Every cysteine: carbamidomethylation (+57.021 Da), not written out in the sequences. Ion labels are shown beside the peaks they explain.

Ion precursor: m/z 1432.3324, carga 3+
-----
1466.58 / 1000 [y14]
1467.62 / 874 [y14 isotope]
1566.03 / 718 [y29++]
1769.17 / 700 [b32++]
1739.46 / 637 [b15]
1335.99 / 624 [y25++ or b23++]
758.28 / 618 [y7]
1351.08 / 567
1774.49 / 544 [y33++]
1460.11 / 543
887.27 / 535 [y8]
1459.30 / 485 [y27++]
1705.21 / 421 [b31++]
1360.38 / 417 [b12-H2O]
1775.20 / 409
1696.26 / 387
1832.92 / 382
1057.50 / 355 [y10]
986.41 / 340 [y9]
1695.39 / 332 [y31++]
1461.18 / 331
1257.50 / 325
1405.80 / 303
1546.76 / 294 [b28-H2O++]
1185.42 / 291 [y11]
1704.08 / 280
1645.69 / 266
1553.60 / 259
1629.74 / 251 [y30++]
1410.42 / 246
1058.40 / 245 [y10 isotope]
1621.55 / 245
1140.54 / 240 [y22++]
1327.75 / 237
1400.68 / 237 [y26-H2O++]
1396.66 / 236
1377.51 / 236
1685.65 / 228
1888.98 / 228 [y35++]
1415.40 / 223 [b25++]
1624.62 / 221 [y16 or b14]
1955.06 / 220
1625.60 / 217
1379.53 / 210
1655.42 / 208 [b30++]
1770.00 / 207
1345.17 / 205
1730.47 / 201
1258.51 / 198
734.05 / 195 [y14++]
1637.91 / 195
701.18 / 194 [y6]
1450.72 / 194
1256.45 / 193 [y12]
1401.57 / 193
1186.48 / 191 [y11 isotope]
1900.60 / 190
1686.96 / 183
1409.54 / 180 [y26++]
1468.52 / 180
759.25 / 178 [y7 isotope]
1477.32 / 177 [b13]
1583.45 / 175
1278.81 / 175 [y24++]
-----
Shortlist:
- EMQ[+0.9840]ENDASMQNVVFDYLHATAFQGTPLAQAVEGPSENVR [uncertain]
- EMQENDASMQNVVFDYLHATAFQGTPLAQAVEGPSENVR at M+1 [outside chance]
- EMQEN[+0.9840]DASMQNVVFDYLHATAFQGTPLAQAVEGPSENVR [outside chance]
Neutral mass: 4293.975 Da

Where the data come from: For digestion, trypsin was used. MS2 fragmentation method: CID. The fragment scans are low resolution (about ±0.5 m/z).